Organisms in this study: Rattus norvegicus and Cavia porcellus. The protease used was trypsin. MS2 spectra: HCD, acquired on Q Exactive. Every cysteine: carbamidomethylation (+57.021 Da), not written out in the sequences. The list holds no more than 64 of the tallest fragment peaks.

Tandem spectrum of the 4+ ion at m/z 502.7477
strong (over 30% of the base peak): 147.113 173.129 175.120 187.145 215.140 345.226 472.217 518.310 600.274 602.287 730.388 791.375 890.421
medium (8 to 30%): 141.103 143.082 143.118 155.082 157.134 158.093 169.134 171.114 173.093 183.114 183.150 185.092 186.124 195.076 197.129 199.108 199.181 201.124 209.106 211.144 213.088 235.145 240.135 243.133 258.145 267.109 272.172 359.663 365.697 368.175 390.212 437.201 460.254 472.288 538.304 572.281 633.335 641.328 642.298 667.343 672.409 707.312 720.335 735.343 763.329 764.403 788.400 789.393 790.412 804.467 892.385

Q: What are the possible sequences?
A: AERDQYELLCPDNTRK
Chance of being right: 99%

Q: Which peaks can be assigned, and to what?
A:
147.113	y1
173.093	a2
365.697	y6(2+)
437.201	y7-17(2+)
472.217	b4
518.310	y4
572.281	a5
600.274	b5
633.335	y5
730.388	y6
890.421	y7
892.385	b7

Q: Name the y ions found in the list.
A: y1, y4, y5, y6 and y7.

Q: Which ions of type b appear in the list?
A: b4, b5 and b7.

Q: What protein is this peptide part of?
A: Transferrin-like domain-containing protein (Tf, H0UWJ0, Cavia porcellus), residues 237 to 252.